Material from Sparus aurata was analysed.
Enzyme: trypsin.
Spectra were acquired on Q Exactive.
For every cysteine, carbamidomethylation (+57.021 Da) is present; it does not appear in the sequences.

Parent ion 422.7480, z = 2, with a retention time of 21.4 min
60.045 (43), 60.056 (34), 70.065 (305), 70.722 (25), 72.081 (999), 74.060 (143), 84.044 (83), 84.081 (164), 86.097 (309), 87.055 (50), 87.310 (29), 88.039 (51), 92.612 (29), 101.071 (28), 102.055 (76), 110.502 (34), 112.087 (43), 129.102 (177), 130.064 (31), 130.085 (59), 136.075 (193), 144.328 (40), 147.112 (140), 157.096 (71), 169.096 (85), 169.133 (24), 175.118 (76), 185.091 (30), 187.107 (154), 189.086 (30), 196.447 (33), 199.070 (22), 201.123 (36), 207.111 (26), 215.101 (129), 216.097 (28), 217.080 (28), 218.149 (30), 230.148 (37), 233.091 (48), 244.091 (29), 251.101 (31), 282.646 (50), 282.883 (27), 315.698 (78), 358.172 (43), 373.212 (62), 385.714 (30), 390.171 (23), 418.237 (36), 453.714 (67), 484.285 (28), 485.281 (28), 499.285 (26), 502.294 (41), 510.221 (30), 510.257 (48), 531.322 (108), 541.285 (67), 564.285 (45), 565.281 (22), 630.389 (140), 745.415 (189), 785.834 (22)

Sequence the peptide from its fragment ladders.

Neutral precursor mass: 843.481 Da, from m/z 422.7480 at charge 2+.

The y ladder begins at 19.018 (water plus a proton) and is read from the C-terminus:
y1 147.112: +128.094 = K
y3 418.237: +271.125 = a mass that would fit D + R
y4 531.322: +113.085 = L/I
y5 630.389: +99.067 = V
y6 745.415: +115.026 = D
Intact peptide (MH+) less the final y ion: 99.07 = V

Putting the steps together: VDVL{271.125}K. This is not a full sequence. Read L as L or I.

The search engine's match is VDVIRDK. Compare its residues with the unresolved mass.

The gap of 271.125 is RD, calculated 271.128.
The whole peptide comes to 843.481 Da, against 843.481 measured.

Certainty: 0.99
Fragment matches:
immonium V: 72.081
immonium L/I: 86.097
y(6): 745.415
y(1)-H2O: 129.102
immonium K-NH3: 84.081
a(2): 187.107
y(1): 147.112
y(5): 630.389
b(2): 215.101
y(4): 531.322
y(5) 2+: 315.698
y(6) 2+: 373.212
y(1)-NH3: 130.085
immonium D: 88.039
immonium R-NH3: 112.087
y(3): 418.237
internal DVIR: 484.285